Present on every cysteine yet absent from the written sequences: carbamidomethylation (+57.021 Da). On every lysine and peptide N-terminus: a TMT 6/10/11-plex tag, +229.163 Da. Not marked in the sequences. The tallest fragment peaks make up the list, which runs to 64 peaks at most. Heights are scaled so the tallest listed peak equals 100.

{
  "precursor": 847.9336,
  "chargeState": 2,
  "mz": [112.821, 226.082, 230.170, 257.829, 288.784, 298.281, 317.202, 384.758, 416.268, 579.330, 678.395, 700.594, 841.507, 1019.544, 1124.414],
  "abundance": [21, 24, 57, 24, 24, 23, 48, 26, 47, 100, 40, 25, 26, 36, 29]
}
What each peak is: 579.330: b3, 230.170: tag ion, 317.202: b1, 416.268: b2, 678.395: b4, 1019.544: b7
Top hit: SVYVPDEWEVSR - medium, 80% / other - very low, 20%
Measured neutral mass: 1693.853 Da

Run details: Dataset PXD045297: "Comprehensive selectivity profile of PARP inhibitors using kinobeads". The sample was prepared from Homo sapiens. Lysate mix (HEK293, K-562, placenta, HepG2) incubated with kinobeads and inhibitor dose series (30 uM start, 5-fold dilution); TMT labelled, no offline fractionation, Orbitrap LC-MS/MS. Protein digestion was performed with trypsin.